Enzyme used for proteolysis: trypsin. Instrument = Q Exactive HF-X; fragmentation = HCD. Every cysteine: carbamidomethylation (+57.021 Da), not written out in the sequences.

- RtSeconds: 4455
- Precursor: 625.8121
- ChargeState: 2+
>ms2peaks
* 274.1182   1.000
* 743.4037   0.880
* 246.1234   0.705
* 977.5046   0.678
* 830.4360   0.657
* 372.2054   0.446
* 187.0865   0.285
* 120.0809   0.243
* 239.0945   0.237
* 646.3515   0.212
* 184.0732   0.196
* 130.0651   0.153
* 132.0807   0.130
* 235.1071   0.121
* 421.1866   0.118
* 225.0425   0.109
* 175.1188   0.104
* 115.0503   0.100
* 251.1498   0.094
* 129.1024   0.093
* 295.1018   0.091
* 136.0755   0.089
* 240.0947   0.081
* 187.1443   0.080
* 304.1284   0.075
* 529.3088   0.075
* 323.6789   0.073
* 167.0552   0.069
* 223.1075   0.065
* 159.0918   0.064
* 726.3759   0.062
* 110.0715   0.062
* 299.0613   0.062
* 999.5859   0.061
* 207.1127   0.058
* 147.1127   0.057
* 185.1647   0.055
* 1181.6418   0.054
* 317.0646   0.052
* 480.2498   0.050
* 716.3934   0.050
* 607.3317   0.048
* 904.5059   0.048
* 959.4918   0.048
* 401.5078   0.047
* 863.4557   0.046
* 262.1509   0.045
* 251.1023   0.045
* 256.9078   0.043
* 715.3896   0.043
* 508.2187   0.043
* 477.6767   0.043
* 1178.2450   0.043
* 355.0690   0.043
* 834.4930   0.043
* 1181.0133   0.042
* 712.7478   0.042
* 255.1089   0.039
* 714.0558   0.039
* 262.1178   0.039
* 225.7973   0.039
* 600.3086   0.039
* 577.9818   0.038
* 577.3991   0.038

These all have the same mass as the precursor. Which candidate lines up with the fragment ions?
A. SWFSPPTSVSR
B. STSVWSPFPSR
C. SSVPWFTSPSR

A fits best.

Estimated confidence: confident, 99%
Fragment assignments: 274.12 b2; 743.40 y7; 246.12 a2; 977.50 y9; 830.44 y8; 372.21 y7^2+; 120.08 F immonium; 646.35 y6; 235.11 internal-FS; 421.19 b3; 175.12 y1; 323.68 y6^2+; 159.09 W immonium; 726.38 y7-NH3; 207.11 internal-FS-CO; 480.25 y9-H2O^2+; 959.49 y9-H2O; 262.15 y2; 508.22 b4